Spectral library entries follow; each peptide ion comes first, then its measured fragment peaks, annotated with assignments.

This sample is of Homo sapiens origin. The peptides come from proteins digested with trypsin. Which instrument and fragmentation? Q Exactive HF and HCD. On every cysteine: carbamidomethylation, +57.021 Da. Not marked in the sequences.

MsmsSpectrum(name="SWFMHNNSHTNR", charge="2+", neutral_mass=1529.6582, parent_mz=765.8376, peaks={110.0716: (38, "imm(H)"), 120.0809: (13, "imm(F)"), 129.1025: 33, 147.1127: 22, 155.1177: 13, 173.1285: 34, 175.1190: (35, "y_1"), 201.1234: 28, 218.1502: 39, 246.1244: (28, "a_2"), 274.1192: (76, "b_2"), 284.1608: 14, 356.1743: 12, 357.1763: 13, 373.1911: 13, 390.2107: (12, "y_3"), 418.2299: 14, 421.1866: (36, "b_3"), 490.2273: (44, "y_8++"), 519.2798: 21, 555.7469: (16, "y_9++"), 614.3024: (14, "y_5"), 629.2811: (38, "y_10++"), 661.2956: 13, 701.3350: 79, 728.3433: (24, "y_6"), 733.4042: 17, 745.3737: 100, 748.3304: 15, 756.8282: (16, "parent-H2O++"), 757.3245: (35, "parent-NH3++"), 842.3879: (67, "y_7"), 871.4681: 19, 945.3873: 12, 979.4450: (75, "y_8"), 997.4093: 18, 1047.9327: 19, 1091.4524: 24, 1110.4878: (37, "y_9"), 1257.5563: (22, "y_10")})
Match confidence: confident

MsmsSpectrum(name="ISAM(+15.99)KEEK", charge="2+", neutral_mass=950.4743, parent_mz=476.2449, peaks={69.0709: 4, 84.0814: (82, "imm(K-NH3)"), 86.0969: (95, "imm(L/I)"), 101.1079: (8, "imm(K)"), 129.1024: (100, "y_1-H2O"), 130.0865: (26, "y_1-NH3"), 147.1128: (50, "y_1"), 173.1284: (19, "a_2"), 175.1191: 10, 186.0887: 3, 186.1252: 3, 201.1233: (17, "b_2"), 215.1410: 4, 240.1357: 4, 243.1360: 4, 258.1450: (14, "y_2-H2O"), 275.2073: 6, 276.1558: (17, "y_2"), 376.1852: (6, "y_6++"), 381.1831: 4, 387.1913: (4, "y_3-H2O"), 387.7042: (9, "y_7-CH4SO++"), 412.2220: 4, 419.7018: (30, "y_7++"), 444.2465: (13, "parent-CH4SO++"), 448.2246: 4, 459.2355: 5, 467.2633: 9, 467.7545: 18, 533.2963: (6, "y_4"), 605.3094: 4, 659.3204: 4, 677.3301: 9, 680.3300: (6, "y_5"), 687.3700: (8, "y_6-CH4SO"), 751.3649: (15, "y_6"), 774.3964: (14, "y_7-CH4SO"), 805.4211: 14, 823.4311: 24, 838.3953: (24, "y_7")})
Match confidence: confident

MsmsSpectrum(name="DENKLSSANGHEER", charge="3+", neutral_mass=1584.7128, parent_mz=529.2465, peaks={110.0717: (34, "imm(H)"), 120.0811: 21, 129.1024: 100, 136.0759: 15, 147.1129: 27, 175.1191: (45, "y_1"), 187.1084: 14, 217.0823: (25, "a_2"), 226.1192: 18, 240.1346: 18, 244.1657: 41, 245.0771: (22, "b_2"), 251.1502: 15, 272.1719: 25, 285.6361: (16, "y_4++"), 301.1870: 14, 304.1631: (16, "y_2"), 315.2031: 23, 322.1882: 51, 342.2234: 15, 357.2526: 20, 400.2354: 28, 433.2046: (22, "y_3"), 493.7183: (32, "y_9++"), 511.2270: 17, 519.7185: 14, 520.2749: 15, 521.2712: 21, 523.5720: (32, "parent-NH3+++"), 550.2616: (24, "y_10++"), 570.2642: (16, "y_4"), 614.3061: (14, "y_11++"), 627.2832: (25, "y_5"), 682.3858: 15, 732.3423: 14, 741.3284: (23, "y_6"), 781.3766: 13, 799.4473: 33, 854.4023: 15, 986.4291: (19, "y_9")})
Match confidence: confident